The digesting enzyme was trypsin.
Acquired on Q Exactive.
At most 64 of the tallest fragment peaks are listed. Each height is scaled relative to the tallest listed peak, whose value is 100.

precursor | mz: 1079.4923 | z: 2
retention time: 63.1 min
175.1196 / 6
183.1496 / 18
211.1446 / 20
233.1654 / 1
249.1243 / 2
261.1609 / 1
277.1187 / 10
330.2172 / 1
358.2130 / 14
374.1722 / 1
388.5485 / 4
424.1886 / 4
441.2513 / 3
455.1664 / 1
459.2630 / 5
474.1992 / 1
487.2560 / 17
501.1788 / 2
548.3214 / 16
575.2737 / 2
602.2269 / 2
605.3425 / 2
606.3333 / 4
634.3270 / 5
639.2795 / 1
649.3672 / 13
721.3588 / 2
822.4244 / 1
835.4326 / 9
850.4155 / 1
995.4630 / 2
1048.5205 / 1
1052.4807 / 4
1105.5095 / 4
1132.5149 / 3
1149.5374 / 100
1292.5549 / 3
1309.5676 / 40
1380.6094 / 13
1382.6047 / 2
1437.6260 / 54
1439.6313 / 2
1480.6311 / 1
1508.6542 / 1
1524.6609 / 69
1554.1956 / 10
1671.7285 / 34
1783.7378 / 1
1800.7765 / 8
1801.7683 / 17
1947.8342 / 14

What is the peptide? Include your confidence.
PLFEFSGAC(cam)PGC(cam)GETPYIR
Probability: 99%

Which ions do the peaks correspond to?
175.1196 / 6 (y1)
183.1496 / 18 (a2)
211.1446 / 20 (b2)
233.1654 / 1 (int. LF-CO)
249.1243 / 2 (int. FE-CO)
261.1609 / 1 (int. LF)
277.1187 / 10 (int. FE)
330.2172 / 1 (a3)
358.2130 / 14 (b3)
374.1722 / 1 (unknown)
388.5485 / 4 (unknown)
424.1886 / 4 (int. FEF)
441.2513 / 3 (unknown)
455.1664 / 1 (unknown)
459.2630 / 5 (a4)
474.1992 / 1 (unknown)
487.2560 / 17 (b4)
501.1788 / 2 (int. PGC(cam)GE)
548.3214 / 16 (y4)
575.2737 / 2 (y10++)
602.2269 / 2 (int. PGC(cam)GET)
605.3425 / 2 (unknown)
606.3333 / 4 (a5)
634.3270 / 5 (b5)
639.2795 / 1 (unknown)
649.3672 / 13 (y5)
721.3588 / 2 (b6)
822.4244 / 1 (unknown)
835.4326 / 9 (y7)
850.4155 / 1 (unknown)
995.4630 / 2 (y8)
1048.5205 / 1 (unknown)
1052.4807 / 4 (y9)
1105.5095 / 4 (unknown)
1132.5149 / 3 (y10-NH3)
1149.5374 / 100 (y10)
1292.5549 / 3 (unknown)
1309.5676 / 40 (y11)
1380.6094 / 13 (y12)
1382.6047 / 2 (unknown)
1437.6260 / 54 (y13)
1439.6313 / 2 (unknown)
1480.6311 / 1 (unknown)
1508.6542 / 1 (unknown)
1524.6609 / 69 (y14)
1554.1956 / 10 (unknown)
1671.7285 / 34 (y15)
1783.7378 / 1 (y16-NH3)
1800.7765 / 8 (y16)
1801.7683 / 17 (y16 M+1)
1947.8342 / 14 (y17)

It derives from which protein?
Putative 2-oxoacid-flavodoxin fused oxidoreductase:conserved protein 4Fe-4S cluster binding protein (ydbK, A0A0B7GX55, Treponema phagedenis), residues 818 to 836; number of other genes with the same peptide: 1.

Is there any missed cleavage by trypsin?
There are none.

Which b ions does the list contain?
b2, b3, b4, b5 and b6.